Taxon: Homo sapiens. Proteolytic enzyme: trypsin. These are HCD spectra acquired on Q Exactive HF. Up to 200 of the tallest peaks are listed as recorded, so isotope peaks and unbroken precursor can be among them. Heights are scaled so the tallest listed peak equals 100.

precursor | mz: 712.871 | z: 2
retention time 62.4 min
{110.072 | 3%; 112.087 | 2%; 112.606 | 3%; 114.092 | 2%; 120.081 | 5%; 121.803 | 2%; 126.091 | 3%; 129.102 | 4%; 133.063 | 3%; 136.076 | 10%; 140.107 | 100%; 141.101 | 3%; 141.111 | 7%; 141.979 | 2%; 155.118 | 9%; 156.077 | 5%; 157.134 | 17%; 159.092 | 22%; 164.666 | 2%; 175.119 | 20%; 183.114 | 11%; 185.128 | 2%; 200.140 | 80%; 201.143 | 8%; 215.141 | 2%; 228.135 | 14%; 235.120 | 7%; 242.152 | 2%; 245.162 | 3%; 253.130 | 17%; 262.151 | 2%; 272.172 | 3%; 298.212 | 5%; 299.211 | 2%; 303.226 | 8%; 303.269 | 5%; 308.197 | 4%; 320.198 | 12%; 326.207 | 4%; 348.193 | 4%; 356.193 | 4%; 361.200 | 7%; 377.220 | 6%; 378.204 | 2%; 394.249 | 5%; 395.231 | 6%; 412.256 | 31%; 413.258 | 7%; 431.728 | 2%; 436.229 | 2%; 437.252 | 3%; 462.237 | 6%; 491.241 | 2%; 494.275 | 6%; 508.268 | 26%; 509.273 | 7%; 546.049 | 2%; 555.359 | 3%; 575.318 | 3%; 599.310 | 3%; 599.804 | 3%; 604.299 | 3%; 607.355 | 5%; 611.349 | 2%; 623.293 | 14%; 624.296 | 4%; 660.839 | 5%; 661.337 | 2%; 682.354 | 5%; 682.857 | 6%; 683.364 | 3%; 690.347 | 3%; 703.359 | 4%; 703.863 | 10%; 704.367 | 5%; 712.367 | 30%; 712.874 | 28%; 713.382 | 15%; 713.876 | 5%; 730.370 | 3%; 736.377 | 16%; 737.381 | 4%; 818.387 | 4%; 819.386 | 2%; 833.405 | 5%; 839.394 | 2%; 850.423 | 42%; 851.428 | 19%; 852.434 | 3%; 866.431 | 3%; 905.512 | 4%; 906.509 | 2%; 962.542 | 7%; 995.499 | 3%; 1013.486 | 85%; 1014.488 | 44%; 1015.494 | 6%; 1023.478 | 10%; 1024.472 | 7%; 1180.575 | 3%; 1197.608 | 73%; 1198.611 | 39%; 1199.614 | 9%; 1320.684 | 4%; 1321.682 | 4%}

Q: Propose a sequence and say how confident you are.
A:
1. NIK(prop)YNLDFWR [fairly confident]

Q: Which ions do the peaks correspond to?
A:
* 112.087 = imm R-NH3
* 120.081 = imm F
* 136.076 = imm Y
* 159.092 = imm W
* 175.119 = y1
* 200.140 = a2
* 201.143 = a2 isotope
* 228.135 = b2
* 298.212 = internal-IK(prop)
* 320.198 = internal-K(prop)Y-CO
* 348.193 = internal-K(prop)Y
* 361.200 = y2
* 394.249 = b3-H2O
* 395.231 = b3-NH3
* 412.256 = b3
* 413.258 = b3 isotope
* 462.237 = internal-K(prop)YN
* 491.241 = y3-NH3
* 508.268 = y3
* 509.273 = y3 isotope
* 575.318 = b4
* 599.310 = y8^2+
* 623.293 = y4
* 624.296 = y4 isotope
* 703.863 = p-H2O^2+
* 704.367 = p-H2O^2+ isotope
* 712.874 = p^2+
* 713.382 = p^2+ isotope
* 736.377 = y5
* 737.381 = y5 isotope
* 850.423 = y6
* 851.428 = y6 isotope
* 852.434 = y6 2nd isotope
* 1013.486 = y7
* 1014.488 = y7 isotope
* 1015.494 = y7 2nd isotope
* 1180.575 = y8-NH3
* 1197.608 = y8
* 1198.611 = y8 isotope
* 1199.614 = y8 2nd isotope